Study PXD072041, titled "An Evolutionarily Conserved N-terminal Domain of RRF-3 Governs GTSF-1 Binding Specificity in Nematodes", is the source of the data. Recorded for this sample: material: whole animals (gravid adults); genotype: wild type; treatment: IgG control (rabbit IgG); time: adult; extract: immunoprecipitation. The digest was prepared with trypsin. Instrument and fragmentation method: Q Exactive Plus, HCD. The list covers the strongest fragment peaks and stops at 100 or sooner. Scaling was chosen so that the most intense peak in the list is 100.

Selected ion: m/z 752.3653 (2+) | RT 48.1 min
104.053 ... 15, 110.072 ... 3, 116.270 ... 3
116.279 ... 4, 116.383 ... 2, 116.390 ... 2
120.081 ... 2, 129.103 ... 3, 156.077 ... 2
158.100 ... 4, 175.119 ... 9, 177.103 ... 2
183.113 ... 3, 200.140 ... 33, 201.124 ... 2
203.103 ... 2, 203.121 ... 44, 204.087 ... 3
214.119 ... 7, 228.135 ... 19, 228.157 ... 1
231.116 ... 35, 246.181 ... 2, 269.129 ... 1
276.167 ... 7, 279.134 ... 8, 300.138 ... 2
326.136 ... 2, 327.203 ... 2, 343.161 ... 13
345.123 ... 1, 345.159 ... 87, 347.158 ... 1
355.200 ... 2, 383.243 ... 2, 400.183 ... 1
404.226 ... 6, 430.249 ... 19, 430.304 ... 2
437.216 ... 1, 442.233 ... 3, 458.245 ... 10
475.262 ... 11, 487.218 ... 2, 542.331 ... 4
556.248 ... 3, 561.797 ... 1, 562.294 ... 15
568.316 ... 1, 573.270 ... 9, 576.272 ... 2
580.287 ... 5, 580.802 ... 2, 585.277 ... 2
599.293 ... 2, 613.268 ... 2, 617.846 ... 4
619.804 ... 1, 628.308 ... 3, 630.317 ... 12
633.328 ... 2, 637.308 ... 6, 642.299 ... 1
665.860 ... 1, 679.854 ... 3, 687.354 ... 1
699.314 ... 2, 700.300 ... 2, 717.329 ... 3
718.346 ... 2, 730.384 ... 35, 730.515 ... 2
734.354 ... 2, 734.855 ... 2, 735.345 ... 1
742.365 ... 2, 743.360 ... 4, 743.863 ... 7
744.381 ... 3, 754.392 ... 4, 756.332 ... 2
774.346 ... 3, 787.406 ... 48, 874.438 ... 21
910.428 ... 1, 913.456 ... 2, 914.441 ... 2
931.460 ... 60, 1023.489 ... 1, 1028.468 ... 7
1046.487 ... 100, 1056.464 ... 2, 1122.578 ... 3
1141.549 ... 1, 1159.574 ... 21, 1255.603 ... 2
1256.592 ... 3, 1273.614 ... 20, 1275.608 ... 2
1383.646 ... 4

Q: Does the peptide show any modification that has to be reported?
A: No reportable modification.

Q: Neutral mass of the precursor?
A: Computed: 1502.716 Da. Method: (m/z − 1.00728) × 2.

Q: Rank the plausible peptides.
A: MVNIDGSGPASAQTR - almost certain, 99%

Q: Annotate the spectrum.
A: immonium M at 104.053; y1 at 175.119; internal-NI-CO at 200.140; a2 at 203.121; internal-VN at 214.119; internal-NI at 228.135; b2 at 231.116; y2 at 276.167; internal-VNI at 327.203; internal-NID at 343.161; b3 at 345.159; internal-NIDG at 400.183; y3 at 404.226; a4 at 430.249; internal-VNID at 442.233; b4 at 458.245; y4 at 475.262; b5-NH3 at 556.248; y5 at 562.294; b5 at 573.270; y12(2+) at 580.287; b6-NH3 at 613.268; y13-H2O(2+) at 628.308; y6 at 633.328; y13(2+) at 637.308; b7-H2O at 699.314; b7-NH3 at 700.300; b7 at 717.329; y7 at 730.384; parent-H2O(2+) at 743.360; parent-H2O(2+)+i at 743.863; b8-H2O at 756.332; b8 at 774.346; y8 at 787.406; y9 at 874.438; y10-H2O at 913.456; y10-NH3 at 914.441; y10 at 931.460; y11-H2O at 1028.468; y11 at 1046.487; y12 at 1159.574; y13-H2O at 1255.603; y13-NH3 at 1256.592; y13 at 1273.614

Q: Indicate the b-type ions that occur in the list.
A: b2, b3, b4, b5, b7 and b8.

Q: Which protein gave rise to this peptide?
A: Fibronectin type-III domain-containing protein (WBGene00107389, A0A8R1UDF7, Pristionchus pacificus), residues 747 to 761.

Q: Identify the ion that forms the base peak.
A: Peak m/z 1046.487 -> y11: the last 11 residues (DGSGPASAQTR), charge 1+.

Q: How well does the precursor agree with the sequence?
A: Compared with the calculated m/z (752.3646), the error amounts to +0.9 ppm.